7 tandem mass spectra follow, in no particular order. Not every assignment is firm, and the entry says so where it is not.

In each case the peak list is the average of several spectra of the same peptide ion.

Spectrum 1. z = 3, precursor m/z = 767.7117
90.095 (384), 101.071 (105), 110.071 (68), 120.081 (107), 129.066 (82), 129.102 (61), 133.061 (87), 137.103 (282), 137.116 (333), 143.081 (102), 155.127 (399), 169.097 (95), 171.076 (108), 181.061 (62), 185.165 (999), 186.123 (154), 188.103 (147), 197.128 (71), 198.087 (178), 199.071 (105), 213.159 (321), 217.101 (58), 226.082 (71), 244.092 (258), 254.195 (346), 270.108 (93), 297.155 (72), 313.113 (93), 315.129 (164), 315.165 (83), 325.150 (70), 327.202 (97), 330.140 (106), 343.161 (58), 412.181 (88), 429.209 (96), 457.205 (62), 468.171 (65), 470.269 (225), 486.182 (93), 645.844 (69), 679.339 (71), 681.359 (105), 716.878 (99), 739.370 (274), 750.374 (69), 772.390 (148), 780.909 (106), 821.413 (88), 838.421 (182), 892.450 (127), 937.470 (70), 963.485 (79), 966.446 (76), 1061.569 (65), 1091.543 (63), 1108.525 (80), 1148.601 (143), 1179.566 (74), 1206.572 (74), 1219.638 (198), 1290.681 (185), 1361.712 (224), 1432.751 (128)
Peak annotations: 937.470 is y19++ | 213.159 is b2 +LV | 327.202 is b3 +N | 963.485 is b20++ | 821.413 is y17-H2O++ | 739.370 is b7-H2O | 185.165 is a2 | 270.108 is int. PGD | 297.155 is int. VNT-H2O | 315.165 is int. VNT | 343.161 is int. Q[Deamidated]AAA | 486.182 is int. PGDSE
Proposed sequence: LVNTN[Deamidated]VDQ[Deamidated]AAAASGRVPGDSEVK[Deamidated] (25%); LVN[Deamidated]TN[Deamidated]VDQAAAASGRVPGDSEVK[Deamidated] (15%); LVN[Deamidated]TNVDQ[Deamidated]AAAASGRVPGDSEVK[Deamidated] (5%)

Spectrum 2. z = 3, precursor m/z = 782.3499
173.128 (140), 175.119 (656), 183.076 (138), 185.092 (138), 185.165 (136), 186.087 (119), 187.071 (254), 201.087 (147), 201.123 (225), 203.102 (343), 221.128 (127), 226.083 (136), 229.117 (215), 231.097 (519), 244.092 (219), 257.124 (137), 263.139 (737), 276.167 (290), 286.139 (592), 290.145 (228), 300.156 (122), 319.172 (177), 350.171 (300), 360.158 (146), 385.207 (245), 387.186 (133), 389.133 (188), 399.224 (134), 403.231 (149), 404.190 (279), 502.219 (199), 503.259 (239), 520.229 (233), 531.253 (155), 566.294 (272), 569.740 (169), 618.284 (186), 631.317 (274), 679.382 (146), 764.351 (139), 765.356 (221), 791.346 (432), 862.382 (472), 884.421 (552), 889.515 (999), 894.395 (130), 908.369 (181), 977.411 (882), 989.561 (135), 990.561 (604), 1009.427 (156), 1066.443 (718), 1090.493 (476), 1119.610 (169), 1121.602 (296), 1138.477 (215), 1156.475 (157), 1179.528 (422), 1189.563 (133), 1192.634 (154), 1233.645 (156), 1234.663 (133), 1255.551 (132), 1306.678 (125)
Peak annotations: 175.119 is y1 +R | 290.145 is y2 +D | 404.190 is y3 +N | 503.259 is y4 +V | 631.317 is y5 +Q | 791.346 is y6 +C[Carbamidomethyl] | 862.382 is y7 +A | 977.411 is y8 +D | 1090.493 is y9 +L | 1189.563 is y10 +V | 231.097 is b2 +TE | 908.369 is b8 | 1156.475 is b10 +FT | 1255.551 is b11 +V | 1138.477 is b10-H2O | 569.740 is b10-H2O++ | 203.102 is a2 | 300.156 is int. LDA | 399.224 is int. VLDA
Proposed sequence: TEF[Deamidated]DKDNGFTVLDAC[Carbamidomethyl]QVNDR (99%)
Molecular formula: C98H149N27O38S
Theoretical neutral mass: 2344.0278 Da
Source protein: Agmatinase (speB, P60651)

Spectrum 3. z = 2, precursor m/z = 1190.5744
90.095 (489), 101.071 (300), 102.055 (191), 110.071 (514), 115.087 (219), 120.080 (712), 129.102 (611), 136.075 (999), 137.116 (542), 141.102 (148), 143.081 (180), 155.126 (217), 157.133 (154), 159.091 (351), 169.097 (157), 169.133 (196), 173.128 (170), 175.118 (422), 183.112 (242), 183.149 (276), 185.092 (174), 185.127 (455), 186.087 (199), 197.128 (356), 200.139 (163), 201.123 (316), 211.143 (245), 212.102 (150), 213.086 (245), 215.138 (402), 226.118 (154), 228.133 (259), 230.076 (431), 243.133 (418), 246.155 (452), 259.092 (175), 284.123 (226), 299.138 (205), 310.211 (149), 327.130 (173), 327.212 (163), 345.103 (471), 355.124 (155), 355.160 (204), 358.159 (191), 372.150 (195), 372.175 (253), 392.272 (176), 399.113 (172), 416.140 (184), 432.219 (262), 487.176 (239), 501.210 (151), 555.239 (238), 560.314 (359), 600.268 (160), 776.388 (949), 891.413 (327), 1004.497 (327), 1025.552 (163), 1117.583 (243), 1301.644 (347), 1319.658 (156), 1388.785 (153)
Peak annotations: 175.118 is y1 +R | 246.155 is y2 +A | 432.219 is y4 +GE | 560.314 is y5 +K | 776.388 is y7 +SE | 891.413 is y8 +D | 1004.497 is y9 +L | 1117.583 is y10 +L | 1319.658 is y11 +W[Oxidation] | 143.081 is b2 +AA | 372.150 is b4 +ND | 487.176 is b5 +D | 1301.644 is y11-H2O | 355.124 is b4-NH3 | 115.087 is a2 | 345.103 is int. NDD | 416.140 is int. ANDD | 102.055 is Imm-E | 120.080 is Imm-F | 159.091 is Imm-W
Proposed sequence: AANDDLLNSFW[Oxidation]LLDSEKGEAR (99%)
Molecular formula: C103H158N28O37
Theoretical neutral mass: 2379.1343 Da
Source protein: Autonomous glycyl radical cofactor (grcA, P68066)

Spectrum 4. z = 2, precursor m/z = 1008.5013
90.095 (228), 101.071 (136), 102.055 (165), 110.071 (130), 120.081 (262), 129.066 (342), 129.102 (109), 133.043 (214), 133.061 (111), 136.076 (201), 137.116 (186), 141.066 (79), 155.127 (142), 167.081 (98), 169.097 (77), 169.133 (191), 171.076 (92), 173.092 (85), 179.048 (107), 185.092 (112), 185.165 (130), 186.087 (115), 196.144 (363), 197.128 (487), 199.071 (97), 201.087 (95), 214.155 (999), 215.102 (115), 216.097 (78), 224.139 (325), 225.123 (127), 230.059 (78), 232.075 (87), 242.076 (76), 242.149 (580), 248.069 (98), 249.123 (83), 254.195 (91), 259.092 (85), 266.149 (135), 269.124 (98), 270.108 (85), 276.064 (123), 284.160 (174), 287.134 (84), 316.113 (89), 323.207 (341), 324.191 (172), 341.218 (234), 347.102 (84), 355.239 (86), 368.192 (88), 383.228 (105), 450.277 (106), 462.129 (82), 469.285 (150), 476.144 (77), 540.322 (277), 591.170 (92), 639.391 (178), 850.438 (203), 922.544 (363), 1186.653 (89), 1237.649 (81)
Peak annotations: 242.149 is b2 +QI | 341.218 is b3 +V | 224.139 is b2-H2O | 225.123 is b2-NH3 | 323.207 is b3-H2O | 324.191 is b3-NH3 | 101.071 is a1 | 214.155 is a2 | 266.149 is int. PSV-H2O | 269.124 is int. ANT-H2O | 284.160 is int. PSV | 287.134 is int. ANT | 316.113 is int. GEE | 383.228 is int. PSVV | 462.129 is int. NC[Carboxymethyl]GE | 102.055 is Imm-E
Proposed sequence: QIVLNC[Carboxymethyl]GEEPSVVANTVK[Carboxymethyl] (60%)

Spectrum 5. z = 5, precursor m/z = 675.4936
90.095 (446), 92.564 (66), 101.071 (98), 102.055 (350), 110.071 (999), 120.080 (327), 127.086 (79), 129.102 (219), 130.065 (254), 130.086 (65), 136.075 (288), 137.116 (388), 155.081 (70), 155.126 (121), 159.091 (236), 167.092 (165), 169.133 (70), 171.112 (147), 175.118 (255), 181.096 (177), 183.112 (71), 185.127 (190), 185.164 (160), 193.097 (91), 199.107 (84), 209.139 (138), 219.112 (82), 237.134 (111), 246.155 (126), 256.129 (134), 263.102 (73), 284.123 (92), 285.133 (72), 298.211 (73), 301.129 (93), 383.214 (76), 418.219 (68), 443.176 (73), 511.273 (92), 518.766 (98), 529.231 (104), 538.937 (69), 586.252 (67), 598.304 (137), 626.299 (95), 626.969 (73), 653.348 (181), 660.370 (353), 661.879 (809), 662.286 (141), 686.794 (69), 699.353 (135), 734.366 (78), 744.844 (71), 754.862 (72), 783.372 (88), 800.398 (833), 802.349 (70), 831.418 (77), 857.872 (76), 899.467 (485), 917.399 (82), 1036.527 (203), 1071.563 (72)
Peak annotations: 175.118 is y1 +R | 246.155 is y2 +A | 383.214 is y3 +H | 511.273 is y4 +Q | 598.304 is y5 +S | 699.353 is y6 +T | 800.398 is y7 +T | 899.467 is y8 +V | 1036.527 is y9 +H | 518.766 is y9++ | 744.844 is y13++ | 802.349 is y14++ +D | 917.399 is y16++ +TE | 783.372 is y7-NH3 | 857.872 is y15-H2O++ | 155.081 is b2-CH4SO | 284.123 is b3-CH4SO | 443.176 is int. PTED | 101.071 is Imm-Q | 102.055 is Imm-E | 110.071 is Imm-H | 136.075 is Imm-Y | 159.091 is Imm-W
Proposed sequence: M[Oxidation]AEENK[Label:13C(6)15N(2)]WTDNAEPTEDSSDYHVTTSQHAR (70%); MAEENK[Label:13C(6)15N(2)]W[Oxidation]TDNAEPTEDSSDYHVTTSQHAR (15%)
Source protein: Translation initiation factor IF-2 (infB, P0A705)

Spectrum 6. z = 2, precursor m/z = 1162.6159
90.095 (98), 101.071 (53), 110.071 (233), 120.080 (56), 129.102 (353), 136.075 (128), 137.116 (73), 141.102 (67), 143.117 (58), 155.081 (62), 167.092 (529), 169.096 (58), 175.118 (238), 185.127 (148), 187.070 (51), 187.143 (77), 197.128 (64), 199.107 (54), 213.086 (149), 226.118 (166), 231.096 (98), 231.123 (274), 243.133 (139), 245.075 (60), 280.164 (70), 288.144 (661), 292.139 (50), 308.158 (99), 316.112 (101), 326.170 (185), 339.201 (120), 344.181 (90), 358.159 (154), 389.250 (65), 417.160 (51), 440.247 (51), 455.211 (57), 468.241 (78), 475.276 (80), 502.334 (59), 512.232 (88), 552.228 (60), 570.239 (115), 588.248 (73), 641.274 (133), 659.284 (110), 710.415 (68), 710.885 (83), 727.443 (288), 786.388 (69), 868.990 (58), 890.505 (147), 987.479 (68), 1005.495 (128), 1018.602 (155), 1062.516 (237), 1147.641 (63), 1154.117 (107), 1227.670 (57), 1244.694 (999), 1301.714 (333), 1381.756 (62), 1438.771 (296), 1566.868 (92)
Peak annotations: 175.118 is y1 +R | 389.250 is y3 +TI | 502.334 is y4 +L | 727.443 is y6 +PQ | 890.505 is y7 +Y | 1018.602 is y8 +K | 1147.641 is y9 +E | 1244.694 is y10 +P | 1438.771 is y11 +H[Carbamidomethyl] | 1566.868 is y12 +K | 868.990 is y14++ +AV | 231.096 is b2 +ET | 344.181 is b3 +L | 588.248 is b5 +ED | 659.284 is b6 +A | 710.415 is y6-NH3 | 1227.670 is y10-NH3 | 710.885 is y11-H2O++ | 213.086 is b2-H2O | 326.170 is b3-H2O | 455.211 is b4-H2O | 570.239 is b5-H2O | 641.274 is b6-H2O | 1062.516 is b9-H2O | 187.070 is int. DA | 226.118 is int. PQ | 243.133 is int. LE | 245.075 is int. ED | 292.139 is int. H[Carbamidomethyl]P | 316.112 is int. EDA | 339.201 is int. PQL | 358.159 is int. LED | 440.247 is int. PQLT | 101.071 is Imm-Q | 110.071 is Imm-H | 136.075 is Imm-Y
Proposed sequence: ETLEDAVKH[Carbamidomethyl]PEKYPQLTIR (65%); ETLEDAVK[Carbamidomethyl]HPEKYPQLTIR (30%)
Source protein: Autonomous glycyl radical cofactor (grcA, P68066)

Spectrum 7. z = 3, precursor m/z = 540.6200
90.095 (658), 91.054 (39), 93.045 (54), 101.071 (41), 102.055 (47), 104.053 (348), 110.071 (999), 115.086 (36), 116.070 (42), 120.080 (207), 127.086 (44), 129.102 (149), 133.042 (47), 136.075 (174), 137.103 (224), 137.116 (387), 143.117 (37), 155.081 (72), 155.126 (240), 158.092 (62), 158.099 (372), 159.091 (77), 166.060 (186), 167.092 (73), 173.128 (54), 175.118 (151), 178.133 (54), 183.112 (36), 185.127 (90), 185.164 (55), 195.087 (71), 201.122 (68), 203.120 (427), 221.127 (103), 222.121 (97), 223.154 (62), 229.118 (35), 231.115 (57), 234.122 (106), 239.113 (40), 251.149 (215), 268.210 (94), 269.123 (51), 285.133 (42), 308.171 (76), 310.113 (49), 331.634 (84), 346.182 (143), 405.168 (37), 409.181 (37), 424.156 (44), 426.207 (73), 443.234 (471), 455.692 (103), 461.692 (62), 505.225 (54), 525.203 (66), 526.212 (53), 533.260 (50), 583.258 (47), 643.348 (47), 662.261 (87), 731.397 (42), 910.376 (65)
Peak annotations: 155.126 is y1 +K[Label:13C(6)15N(2)] | 268.210 is y2 +I | 231.115 is b2 +MV | 137.116 is y1-H2O | 203.120 is a2 | 310.113 is int. HGD | 424.156 is int. NHGD | 104.053 is Imm-M | 110.071 is Imm-H | 120.080 is Imm-F
Proposed sequence: MVTFHTNHGDIVIK[Label:13C(6)15N(2)] (60%)

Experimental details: Species: Escherichia coli. Fragmentation was done with HCD.